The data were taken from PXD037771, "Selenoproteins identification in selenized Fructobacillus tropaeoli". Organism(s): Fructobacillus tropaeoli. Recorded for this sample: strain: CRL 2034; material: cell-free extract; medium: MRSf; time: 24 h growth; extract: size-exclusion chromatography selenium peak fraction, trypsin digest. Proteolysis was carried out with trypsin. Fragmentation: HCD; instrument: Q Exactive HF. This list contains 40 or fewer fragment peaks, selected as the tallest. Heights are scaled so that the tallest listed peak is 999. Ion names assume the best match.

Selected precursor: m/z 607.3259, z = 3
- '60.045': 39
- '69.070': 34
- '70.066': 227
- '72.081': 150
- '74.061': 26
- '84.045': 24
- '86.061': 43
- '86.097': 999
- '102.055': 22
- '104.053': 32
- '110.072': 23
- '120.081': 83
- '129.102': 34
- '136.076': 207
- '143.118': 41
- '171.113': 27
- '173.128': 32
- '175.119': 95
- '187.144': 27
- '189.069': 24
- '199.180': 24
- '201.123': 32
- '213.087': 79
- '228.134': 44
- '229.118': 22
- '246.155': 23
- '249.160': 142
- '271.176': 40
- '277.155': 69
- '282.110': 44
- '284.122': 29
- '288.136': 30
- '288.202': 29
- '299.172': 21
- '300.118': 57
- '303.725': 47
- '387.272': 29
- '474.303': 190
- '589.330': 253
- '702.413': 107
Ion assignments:
86.097,imm. L/I
589.330,y5+
70.066,imm. P
136.076,imm. Y
474.303,y4+
72.081,imm. V
249.160,a2+
702.413,y6+
175.119,y1+
213.087,internal PD
277.155,b2+
300.118,internal PDS
228.134,internal GVA
282.110,internal PDS-H2O
143.118,internal VA-CO
271.176,y2-NH3+
60.045,imm. S
104.053,imm. M
201.123,internal SL
173.128,internal SL-CO
288.136,internal MGV
284.122,internal APD
387.272,y3+
288.202,y2+
171.113,internal VA
189.069,internal MG
229.118,internal ID
299.172,internal GVAA
ID: YLMGVAAPDSLIDSVIR - 90%
PTMs: none
Calculated mass: 1818.9550 Da
Error: +0.5 ppm
Bond coverage: 7 of 16
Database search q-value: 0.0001
Neutral mass: 1818.956 Da
Residues the ladder does not order: Y1-L2, M3-L11